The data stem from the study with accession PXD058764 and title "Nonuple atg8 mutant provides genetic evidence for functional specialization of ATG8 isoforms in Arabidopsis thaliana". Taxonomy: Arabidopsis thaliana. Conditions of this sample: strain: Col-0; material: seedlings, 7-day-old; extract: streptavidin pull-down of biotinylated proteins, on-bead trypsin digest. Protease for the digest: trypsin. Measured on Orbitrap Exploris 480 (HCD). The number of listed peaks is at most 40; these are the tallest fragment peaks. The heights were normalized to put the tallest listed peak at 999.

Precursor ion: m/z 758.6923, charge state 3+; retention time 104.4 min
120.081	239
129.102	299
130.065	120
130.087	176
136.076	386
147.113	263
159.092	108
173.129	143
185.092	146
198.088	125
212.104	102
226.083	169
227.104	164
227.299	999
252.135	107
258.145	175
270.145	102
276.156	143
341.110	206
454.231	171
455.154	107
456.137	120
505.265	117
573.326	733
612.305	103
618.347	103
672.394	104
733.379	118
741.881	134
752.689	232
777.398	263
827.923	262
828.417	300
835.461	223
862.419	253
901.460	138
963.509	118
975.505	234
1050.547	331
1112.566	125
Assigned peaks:
120.081: immonium F
129.102: y1-H2O
130.087: y1-NH3
147.113: y1
226.083: b2-NH3
258.145: y2-H2O
276.156: y2
341.110: b3-NH3
455.154: b4-H2O
456.137: b4-NH3
505.265: y4
612.305: y10-NH3^2+
618.347: y5
733.379: y6
741.881: y12^2+
752.689: parent-H2O^3+
777.398: y13^2+
827.923: y14^2+
862.419: y7
901.460: y15^2+
975.505: y8
1112.566: y9
Candidate: QNDDFTALEQHIEDLTQEK, very high
Elemental formula: C96H148N26O38
Theoretical neutral mass: 2273.0448 Da
Precursor mass error: +4.5 ppm
Explained intensity: 47%
Cleavages seen: 12 of 18
Measured neutral mass: 2273.055 Da
Stretches of unproven order: Q1-D4, L8-Q10, T16-Q17